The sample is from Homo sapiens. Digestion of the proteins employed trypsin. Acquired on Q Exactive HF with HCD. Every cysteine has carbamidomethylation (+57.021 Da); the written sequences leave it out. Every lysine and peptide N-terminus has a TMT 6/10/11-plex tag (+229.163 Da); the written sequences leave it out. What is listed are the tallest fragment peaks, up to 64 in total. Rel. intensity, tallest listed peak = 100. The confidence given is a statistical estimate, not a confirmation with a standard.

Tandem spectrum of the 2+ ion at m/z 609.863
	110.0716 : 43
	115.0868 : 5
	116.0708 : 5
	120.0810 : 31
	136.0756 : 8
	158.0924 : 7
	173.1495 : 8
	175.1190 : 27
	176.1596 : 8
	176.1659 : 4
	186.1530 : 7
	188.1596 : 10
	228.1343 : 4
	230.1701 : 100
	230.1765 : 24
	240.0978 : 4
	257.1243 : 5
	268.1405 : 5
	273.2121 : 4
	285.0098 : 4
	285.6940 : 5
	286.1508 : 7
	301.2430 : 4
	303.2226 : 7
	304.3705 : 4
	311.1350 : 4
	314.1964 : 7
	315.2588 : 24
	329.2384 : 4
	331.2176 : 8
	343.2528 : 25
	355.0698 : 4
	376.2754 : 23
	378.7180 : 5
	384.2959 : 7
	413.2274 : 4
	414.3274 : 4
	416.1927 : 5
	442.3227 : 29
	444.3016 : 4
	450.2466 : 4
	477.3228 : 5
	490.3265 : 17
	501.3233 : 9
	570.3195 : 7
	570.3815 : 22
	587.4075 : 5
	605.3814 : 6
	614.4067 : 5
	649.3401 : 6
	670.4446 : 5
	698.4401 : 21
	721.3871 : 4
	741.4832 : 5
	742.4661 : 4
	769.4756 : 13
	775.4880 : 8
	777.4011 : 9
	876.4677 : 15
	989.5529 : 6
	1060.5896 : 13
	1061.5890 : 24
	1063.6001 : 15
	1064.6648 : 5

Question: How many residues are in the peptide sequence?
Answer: A total of 8 residues.

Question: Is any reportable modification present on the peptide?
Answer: No, nothing to report.

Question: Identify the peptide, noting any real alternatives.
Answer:
1. LVQQAFQR, probability 99%

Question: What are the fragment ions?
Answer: y1 175.1190 | y3 450.2466 | y5 649.3401 | y6 777.4011 | y7 876.4677 | b1 343.2528 | b2 442.3227 | b3 570.3815 | b4 698.4401 | b5 769.4756 | y1-NH3 158.0924 | y2-NH3 286.1508 | a1 315.2588 | a2 414.3274 | a4 670.4446 | a5 741.4832 | imm. F 120.0810 | whole tag 230.1701
Likely co-fragmented peptide: TLGLQTK (2+, m/z 609.90): y1 376.2754 | b2 444.3016 | y2 477.3228 | b3 501.3233 | y3 605.3814 | b4 614.4067 | b5 742.4661 | y5 775.4880